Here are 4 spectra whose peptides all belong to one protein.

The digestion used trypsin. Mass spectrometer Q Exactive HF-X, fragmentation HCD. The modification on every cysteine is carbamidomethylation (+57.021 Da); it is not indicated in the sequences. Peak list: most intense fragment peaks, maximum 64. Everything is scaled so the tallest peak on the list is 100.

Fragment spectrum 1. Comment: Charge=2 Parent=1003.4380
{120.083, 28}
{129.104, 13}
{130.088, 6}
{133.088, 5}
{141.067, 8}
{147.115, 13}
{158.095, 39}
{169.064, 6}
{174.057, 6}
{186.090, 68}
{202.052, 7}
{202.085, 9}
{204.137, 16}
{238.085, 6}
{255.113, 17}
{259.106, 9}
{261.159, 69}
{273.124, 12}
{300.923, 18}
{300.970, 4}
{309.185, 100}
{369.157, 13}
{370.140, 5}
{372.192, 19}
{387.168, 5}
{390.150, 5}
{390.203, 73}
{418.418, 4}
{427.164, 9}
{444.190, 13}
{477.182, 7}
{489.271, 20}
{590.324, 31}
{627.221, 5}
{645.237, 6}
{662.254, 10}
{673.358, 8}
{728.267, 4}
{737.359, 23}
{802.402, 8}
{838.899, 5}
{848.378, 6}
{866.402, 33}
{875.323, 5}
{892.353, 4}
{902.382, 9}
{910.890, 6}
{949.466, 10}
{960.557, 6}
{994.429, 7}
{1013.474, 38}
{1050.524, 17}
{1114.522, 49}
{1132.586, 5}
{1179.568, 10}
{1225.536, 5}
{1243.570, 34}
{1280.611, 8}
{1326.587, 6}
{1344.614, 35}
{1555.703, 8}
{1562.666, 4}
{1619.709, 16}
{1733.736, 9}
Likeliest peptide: NASNGW[+31.9898]TETFEM[+15.9949]TVEGGK
Confidence: 90%
Runners-up: nothing close
Assignments:
immonium F 120.08
y1-H2O 129.10
y1-NH3 130.09
y1 147.12
a2 158.10
b2-NH3 169.06
b2 186.09
internal-SN 202.09
y2 204.14
b3-H2O 255.11
internal-SNG 259.11
y3 261.16
b3 273.12
b4-H2O 369.16
b4-NH3 370.14
y4-H2O 372.19
b4 387.17
y4 390.20
b5-NH3 427.16
b5 444.19
internal-SNGW[+31.9898] 477.18
y5 489.27
y6 590.32
b6-NH3 645.24
y7-CH4SO 673.36
y7 737.36
y8-CH4SO 802.40
y8 866.40
b8-NH3 875.32
b8 892.35
y16-NH3++ 902.38
y16++ 910.89
p-H2O++ 994.43
y9 1013.47
y10-CH4SO 1050.52
y10 1114.52
y11-CH4SO 1179.57
y11 1243.57
y12-CH4SO 1280.61
y12 1344.61
y14-CH4SO 1555.70
y14 1619.71

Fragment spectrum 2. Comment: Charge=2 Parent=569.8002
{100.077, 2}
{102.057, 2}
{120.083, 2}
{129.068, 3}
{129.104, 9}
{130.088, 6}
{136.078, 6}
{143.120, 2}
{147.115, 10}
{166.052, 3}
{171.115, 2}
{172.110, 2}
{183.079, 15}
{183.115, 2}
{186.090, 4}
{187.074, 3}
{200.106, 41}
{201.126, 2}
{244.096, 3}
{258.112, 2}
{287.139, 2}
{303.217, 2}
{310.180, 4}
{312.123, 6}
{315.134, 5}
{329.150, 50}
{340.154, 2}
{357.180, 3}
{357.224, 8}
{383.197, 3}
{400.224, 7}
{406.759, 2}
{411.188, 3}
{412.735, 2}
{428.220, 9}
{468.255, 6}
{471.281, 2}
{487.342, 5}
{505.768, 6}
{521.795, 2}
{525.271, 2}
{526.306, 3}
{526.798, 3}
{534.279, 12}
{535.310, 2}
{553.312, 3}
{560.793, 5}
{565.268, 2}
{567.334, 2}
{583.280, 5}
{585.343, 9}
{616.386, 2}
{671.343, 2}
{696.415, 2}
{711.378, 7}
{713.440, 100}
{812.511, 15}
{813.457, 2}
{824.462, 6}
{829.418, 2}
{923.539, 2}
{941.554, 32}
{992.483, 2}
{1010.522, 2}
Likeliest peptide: AGGELKDGTYK
Confidence: 99%
Runners-up: nothing close
Assignments:
immonium E 102.06
b2 129.07
y1-H2O 129.10
y1-NH3 130.09
immonium Y 136.08
y1 147.12
b3 186.09
internal-GGE 244.10
a4 287.14
y2 310.18
b4 315.13
internal-GGEL 357.18
a5 400.22
y7++ 412.74
b5 428.22
y4 468.26
y9++ 505.77
y10-H2O++ 525.27
y10++ 534.28
p-H2O++ 560.79
y5-H2O 565.27
y5 583.28
b7 671.34
y6 711.38
y7 824.46
b9 829.42
b10 992.48
y9 1010.52

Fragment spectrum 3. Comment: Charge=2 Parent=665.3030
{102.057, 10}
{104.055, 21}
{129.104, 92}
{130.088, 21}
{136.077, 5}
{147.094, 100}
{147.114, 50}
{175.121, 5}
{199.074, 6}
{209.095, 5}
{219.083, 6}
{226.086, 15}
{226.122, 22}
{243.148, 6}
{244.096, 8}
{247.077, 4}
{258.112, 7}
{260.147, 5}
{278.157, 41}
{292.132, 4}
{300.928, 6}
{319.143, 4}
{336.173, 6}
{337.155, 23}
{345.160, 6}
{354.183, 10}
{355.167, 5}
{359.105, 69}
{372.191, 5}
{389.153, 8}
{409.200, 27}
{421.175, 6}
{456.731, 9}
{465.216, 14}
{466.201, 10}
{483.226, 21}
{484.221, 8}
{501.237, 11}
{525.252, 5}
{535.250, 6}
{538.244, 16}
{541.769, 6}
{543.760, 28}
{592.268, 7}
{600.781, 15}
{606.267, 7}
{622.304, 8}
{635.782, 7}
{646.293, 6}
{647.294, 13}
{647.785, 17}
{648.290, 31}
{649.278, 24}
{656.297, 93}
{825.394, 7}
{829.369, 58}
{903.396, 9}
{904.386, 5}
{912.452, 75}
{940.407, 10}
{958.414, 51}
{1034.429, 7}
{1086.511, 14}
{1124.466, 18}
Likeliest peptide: ENKEYQEMMK
Confidence: 99%
Runners-up: nothing close
Assignments:
a1 102.06
immonium M 104.06
y1-H2O 129.10
y1-NH3 130.09
immonium Y 136.08
y1 147.11
b2-H2O 226.09
internal-NK 243.15
b2 244.10
internal-QE 258.11
y2-H2O 260.15
y2 278.16
internal-YQ 292.13
b3-H2O 354.18
b3-NH3 355.17
b3 372.19
internal-QEM 389.15
y3 409.20
internal-EYQ 421.18
b4-H2O 483.23
b4 501.24
y8-NH3++ 535.25
y4 538.24
y8++ 543.76
y9-NH3++ 592.27
y9++ 600.78
b5-H2O 646.29
y5-H2O 648.29
y5-NH3 649.28
p-H2O++ 656.30
y6 829.37
b7-H2O 903.40
b7-NH3 904.39
y7-H2O 940.41
y7 958.41
b8-H2O 1034.43
y8 1086.51

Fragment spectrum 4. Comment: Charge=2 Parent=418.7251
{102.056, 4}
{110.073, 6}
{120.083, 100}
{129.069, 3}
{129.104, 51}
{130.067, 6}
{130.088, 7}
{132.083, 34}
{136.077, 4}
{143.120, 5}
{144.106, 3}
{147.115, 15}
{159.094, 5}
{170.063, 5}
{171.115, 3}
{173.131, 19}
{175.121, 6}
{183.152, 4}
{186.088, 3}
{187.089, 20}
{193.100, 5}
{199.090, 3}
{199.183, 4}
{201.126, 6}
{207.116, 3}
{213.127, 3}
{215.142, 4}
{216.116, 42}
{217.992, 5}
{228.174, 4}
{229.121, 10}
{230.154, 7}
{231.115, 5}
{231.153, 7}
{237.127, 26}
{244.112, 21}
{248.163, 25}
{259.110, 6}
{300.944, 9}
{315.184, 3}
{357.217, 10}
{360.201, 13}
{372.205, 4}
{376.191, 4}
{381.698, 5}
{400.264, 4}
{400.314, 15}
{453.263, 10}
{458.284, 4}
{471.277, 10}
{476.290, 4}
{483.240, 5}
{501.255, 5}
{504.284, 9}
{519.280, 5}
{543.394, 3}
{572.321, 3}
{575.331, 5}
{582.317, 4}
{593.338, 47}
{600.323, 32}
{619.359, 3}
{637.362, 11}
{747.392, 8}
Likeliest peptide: GWKVEFA
Confidence: 90%
Runners-up: nothing close
Assignments:
immonium E 102.06
immonium F 120.08
immonium W 159.09
internal-VE-CO 201.13
a2 216.12
internal-KV 228.17
internal-VE 229.12
y2 237.13
b2 244.11
internal-WK 315.18
internal-KVE 357.22
b3 372.21
internal-VEF 376.19
y6-NH3++ 381.70
b4-H2O 453.26
b4 471.28
y5-H2O 575.33
b5-H2O 582.32
y5 593.34
b5 600.32
b6 747.39

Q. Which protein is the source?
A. Extracellular electron transfer flavoprotein PplA (pplA, A0AAW9K6Z1, Carnobacterium maltaromaticum).

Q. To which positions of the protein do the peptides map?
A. AGGELKDGTYK (60-70), GWKVEFA (80-86), NASNGWTETFEMTVEGGK (198-215), ENKEYQEMMK (233-242).

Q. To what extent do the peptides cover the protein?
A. The coverage comes to 46 of 312 residues, or 15%.